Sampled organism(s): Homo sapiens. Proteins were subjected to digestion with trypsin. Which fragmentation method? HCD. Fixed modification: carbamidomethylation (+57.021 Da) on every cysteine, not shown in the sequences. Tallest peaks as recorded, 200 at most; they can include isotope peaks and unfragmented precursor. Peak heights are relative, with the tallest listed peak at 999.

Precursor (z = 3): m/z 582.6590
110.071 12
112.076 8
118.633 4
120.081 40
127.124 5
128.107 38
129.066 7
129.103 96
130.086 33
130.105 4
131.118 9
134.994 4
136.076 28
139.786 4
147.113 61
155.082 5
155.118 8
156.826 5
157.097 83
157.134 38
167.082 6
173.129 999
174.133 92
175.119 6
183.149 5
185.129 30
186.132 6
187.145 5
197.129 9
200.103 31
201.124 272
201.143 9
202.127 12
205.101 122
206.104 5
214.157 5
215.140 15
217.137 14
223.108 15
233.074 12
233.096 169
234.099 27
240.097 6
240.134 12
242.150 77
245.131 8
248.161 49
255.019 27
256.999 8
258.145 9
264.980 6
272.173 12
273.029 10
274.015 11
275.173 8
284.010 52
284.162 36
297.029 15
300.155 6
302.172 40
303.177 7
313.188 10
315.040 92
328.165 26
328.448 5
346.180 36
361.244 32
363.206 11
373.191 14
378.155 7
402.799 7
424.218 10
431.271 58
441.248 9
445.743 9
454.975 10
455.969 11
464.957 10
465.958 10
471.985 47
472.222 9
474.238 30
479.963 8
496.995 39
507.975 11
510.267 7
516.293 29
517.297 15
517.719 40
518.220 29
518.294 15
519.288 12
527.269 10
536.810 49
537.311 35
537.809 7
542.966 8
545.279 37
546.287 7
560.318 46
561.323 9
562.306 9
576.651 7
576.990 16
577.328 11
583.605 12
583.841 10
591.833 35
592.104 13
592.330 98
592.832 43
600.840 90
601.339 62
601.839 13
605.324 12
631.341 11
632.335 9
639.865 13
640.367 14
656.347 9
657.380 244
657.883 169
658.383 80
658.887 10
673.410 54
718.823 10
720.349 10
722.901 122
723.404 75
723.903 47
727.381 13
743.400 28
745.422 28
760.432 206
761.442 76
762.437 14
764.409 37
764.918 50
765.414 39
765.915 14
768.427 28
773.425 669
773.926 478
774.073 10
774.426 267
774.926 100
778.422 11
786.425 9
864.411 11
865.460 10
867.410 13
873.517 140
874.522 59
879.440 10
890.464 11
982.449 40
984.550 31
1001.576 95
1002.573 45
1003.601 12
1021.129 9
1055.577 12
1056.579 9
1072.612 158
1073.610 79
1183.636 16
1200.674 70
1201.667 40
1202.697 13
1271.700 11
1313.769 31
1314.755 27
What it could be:
1. TVTMLQAQLSLERQK	99%
Modified residues: none
Calculated mass: 1744.9506 Da
Precursor mass error: +2.6 ppm
Intensity explained: 78%
Organism: Homo sapiens
Measured neutral mass: 1744.955 Da
Matched peaks: y1 at 147.113, y2 at 275.173, y3 at 431.271, y4 at 560.318, y6 at 760.432, y7 at 873.517, y8 at 1001.576, y9 at 1072.612, y9^2+ at 536.810, y10 at 1200.674, y10^2+ at 600.840, y11^2+ at 657.380, y12^2+ at 722.901, y13^2+ at 773.425, b2 at 201.124, b3 at 302.172, y1-18 at 129.103, y1-17 at 130.086, y2-17 at 258.145, y6-17 at 743.400, y8-17 at 984.550, y9-17 at 1055.577, y10-17 at 1183.636, y10-18^2+ at 591.833, y10-17^2+ at 592.330, y13-17^2+ at 764.918, b3-18 at 284.162, b6-18 at 656.347, b7-18 at 727.381, a2 at 173.129, precursor-18^3+ at 576.651, internal-QA at 200.103, internal-TM-28 at 205.101, internal-LQ-28 at 214.157, internal-ML-28 at 217.137, internal-TM at 233.096, internal-LQ at 242.150, internal-ML at 245.131, internal-LQA at 313.188, internal-QAQ at 328.165, internal-TML at 346.180, internal-MLQ at 373.191, internal-LQAQ at 441.248, internal-TMLQ at 474.238, y1-18 M+1 at 130.105, a2 M+1 at 174.133, b2 M+1 at 202.127, internal-TM-28 M+1 at 206.104, internal-TM M+1 at 234.099, b3 M+1 at 303.177, y9^2+ M+1 at 537.311, y9^2+ M+2 at 537.809, y4 M+1 at 561.323, y10-17^2+ M+1 at 592.832, y10^2+ M+1 at 601.339, y10^2+ M+2 at 601.839, y11^2+ M+1 at 657.883, y11^2+ M+2 at 658.383, y11^2+ M+3 at 658.887, y12^2+ M+1 at 723.404, y12^2+ M+2 at 723.903, y6 M+1 at 761.442, y13-17^2+ M+1 at 765.414, y13-17^2+ M+2 at 765.915, y13^2+ M+1 at 773.926, y13^2+ M+2 at 774.426, y13^2+ M+3 at 774.926, y7 M+1 at 874.522, y8 M+1 at 1002.573, y9-17 M+1 at 1056.579, y9 M+1 at 1073.610